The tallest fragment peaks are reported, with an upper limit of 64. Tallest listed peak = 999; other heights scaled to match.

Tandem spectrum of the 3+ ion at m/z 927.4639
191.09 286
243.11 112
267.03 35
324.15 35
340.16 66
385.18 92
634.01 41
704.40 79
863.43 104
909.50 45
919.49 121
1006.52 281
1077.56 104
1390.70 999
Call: AMVGRDVEVAPGAHRM(ox)EM(ox)AGAIGVPAR
Conf.: doubtful, 20%
Runners-up: AM(ox)VGRDVEVAPGAHRMEM(ox)AGAIGVPAR, doubtful, 20%; AM(ox)VGRDVEVAPGAHRM(ox)EMAGAIGVPAR, doubtful, 15%
Fragment annotation for the first candidate: b14 (1390.70)

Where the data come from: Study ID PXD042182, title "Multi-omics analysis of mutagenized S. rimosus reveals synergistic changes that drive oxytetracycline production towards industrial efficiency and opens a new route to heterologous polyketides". The sample under study is from Streptomyces rimosus subsp. rimosus. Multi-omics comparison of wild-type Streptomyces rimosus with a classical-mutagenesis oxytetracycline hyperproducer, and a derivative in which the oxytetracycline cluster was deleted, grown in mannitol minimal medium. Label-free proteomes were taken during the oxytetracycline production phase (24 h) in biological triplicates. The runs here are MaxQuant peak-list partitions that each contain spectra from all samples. The peptides result from digestion with trypsin. Acquired on Q Exactive HF. The peak lists were processed by MaxQuant, which moves fragments of known charge to their 1+ m/z.